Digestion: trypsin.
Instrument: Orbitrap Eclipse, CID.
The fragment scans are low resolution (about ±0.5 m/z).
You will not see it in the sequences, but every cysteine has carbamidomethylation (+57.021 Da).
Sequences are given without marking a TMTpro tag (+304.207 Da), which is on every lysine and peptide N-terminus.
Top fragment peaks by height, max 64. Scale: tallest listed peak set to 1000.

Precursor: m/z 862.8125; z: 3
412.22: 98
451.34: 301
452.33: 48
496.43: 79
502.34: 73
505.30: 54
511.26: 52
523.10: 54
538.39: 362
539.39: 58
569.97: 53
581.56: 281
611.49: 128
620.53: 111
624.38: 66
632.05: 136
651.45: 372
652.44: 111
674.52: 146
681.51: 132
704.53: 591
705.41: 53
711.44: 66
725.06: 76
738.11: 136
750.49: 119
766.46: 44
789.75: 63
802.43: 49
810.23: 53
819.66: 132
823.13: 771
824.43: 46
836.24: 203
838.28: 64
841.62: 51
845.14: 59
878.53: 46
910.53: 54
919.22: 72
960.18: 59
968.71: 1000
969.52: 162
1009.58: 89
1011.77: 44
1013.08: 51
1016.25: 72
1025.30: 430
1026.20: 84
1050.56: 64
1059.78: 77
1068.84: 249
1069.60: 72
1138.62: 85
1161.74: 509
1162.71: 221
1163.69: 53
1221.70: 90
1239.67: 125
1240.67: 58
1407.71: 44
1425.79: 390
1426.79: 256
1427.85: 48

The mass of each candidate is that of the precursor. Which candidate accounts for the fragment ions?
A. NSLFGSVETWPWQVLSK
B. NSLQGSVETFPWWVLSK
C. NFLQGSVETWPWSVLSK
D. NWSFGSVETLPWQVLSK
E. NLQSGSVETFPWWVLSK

A

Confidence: 0.99
Fragment annotation: 412.22 b(5)^2+, 451.34 y(1), 452.33 y(1) M+1, 538.39 y(2), 539.39 y(2) M+1, 569.97 b(8)^2+, 581.56 y(7)^2+, 611.49 b(9)-H2O^2+, 620.53 b(9)^2+, 651.45 y(3), 652.44 y(3) M+1, 674.52 y(8)^2+, 704.53 b(10)-H2O^2+, 725.06 y(9)^2+, 750.49 y(4), 766.46 b(4), 789.75 y(10)^2+, 878.53 y(5), 910.53 b(6), 919.22 b(13)^2+, 968.71 b(14)^2+, 1009.58 b(7), 1016.25 b(15)-H2O^2+, 1025.30 b(15)^2+, 1068.84 b(16)^2+, 1138.62 b(8), 1161.74 y(7), 1162.71 y(7) M+1, 1221.70 b(9)-H2O, 1239.67 b(9), 1240.67 b(9) M+1, 1407.71 b(10)-H2O, 1425.79 b(10), 1426.79 b(10) M+1